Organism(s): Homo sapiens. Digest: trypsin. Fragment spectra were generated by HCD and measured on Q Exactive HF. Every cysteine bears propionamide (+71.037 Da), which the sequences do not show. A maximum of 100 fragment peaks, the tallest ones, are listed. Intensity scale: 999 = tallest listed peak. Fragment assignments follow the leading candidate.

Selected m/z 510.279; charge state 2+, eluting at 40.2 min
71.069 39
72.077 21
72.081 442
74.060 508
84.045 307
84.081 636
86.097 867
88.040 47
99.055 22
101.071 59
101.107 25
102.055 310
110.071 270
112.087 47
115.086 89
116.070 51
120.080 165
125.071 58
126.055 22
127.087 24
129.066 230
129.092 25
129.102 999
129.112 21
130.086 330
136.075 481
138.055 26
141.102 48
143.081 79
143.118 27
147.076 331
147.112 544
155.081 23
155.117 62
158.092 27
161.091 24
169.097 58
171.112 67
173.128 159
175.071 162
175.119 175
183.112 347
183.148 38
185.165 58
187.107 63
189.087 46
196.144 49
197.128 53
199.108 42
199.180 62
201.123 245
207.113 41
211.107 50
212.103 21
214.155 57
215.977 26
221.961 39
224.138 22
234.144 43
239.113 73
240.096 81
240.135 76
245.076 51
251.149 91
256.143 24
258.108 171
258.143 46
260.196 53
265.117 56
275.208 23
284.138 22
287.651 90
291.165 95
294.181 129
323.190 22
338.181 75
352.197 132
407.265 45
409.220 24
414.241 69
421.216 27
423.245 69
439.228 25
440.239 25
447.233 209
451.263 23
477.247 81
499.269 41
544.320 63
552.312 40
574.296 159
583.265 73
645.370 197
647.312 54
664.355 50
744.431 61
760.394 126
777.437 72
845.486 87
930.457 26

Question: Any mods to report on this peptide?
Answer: No reportable modification.

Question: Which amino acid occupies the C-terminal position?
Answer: Lysine, K.

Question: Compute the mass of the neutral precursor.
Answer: Neutral mass = 2 × (m/z − 1.00728) = 1018.543 Da.

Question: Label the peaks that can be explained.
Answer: 147.112 -> y1+, 294.181 -> y2+, 407.265 -> y3+, 544.320 -> y4+, 645.370 -> y5+, 323.190 -> y5++, 744.431 -> y6+, 845.486 -> y7+, 423.245 -> y7++, 175.071 -> b2+, 129.102 -> y1-H2O+, 130.086 -> y1-NH3+, 414.241 -> y7-H2O++, 258.108 -> b3-H2O+, 147.076 -> a2+, 338.181 -> internal-VTH, 352.197 -> internal-THL, 439.228 -> internal-TVTH, 451.263 -> internal-VTHL, 499.269 -> internal-THLF, 72.081 -> imm(V), 74.060 -> imm(T), 84.081 -> imm(K-NH3), 86.097 -> imm(L/I), 101.107 -> imm(K), 110.071 -> imm(H), 120.080 -> imm(F)

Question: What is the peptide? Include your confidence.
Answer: SSTVTHLFK
Confidence: 0.99

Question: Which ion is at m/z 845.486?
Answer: For m/z 845.486, the assignment is y7+: the last 7 residues (TVTHLFK), charge 1+.

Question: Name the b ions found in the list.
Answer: b2.